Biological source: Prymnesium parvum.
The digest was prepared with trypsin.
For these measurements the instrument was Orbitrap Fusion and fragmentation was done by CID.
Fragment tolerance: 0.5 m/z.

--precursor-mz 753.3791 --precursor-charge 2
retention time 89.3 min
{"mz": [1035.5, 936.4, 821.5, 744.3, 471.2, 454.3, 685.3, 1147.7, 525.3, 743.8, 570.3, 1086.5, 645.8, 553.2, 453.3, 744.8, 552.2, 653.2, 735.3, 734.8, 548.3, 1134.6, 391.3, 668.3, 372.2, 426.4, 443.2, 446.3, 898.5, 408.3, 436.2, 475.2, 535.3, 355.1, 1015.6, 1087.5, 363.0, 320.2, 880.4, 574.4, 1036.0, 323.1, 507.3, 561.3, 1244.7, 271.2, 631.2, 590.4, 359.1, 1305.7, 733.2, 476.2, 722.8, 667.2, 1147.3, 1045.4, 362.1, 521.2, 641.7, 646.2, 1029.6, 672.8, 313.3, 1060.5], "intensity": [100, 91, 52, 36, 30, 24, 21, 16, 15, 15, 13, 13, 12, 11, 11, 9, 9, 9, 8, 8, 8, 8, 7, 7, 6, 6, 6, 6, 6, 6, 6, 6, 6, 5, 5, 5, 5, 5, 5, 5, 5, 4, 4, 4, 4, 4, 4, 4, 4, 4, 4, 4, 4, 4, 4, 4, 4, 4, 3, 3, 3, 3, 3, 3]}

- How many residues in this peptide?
  Number of residues: 14.

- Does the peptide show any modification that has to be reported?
  Negative.

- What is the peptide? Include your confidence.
  SLGNVVDPYDALSR (confidence 0.99)

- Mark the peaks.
  - 1035.5: y9
- 936.4: y8
- 821.5: y7
- 744.3: precursor-H2O²⁺
- 471.2: b5
- 454.3: b5-NH3
- 685.3: b7
- 570.3: b6
- 553.2: b6-NH3
- 453.3: b5-H2O
- 552.2: b6-H2O
- 653.2: y12²⁺
- 1134.6: y10
- 668.3: b7-NH3
- 372.2: b4
- 443.2: a5
- 446.3: y4
- 355.1: b4-NH3
- 561.3: y5
- 1244.7: b12
- 1305.7: y12
- 1060.5: b10

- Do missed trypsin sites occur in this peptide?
  Count: 0.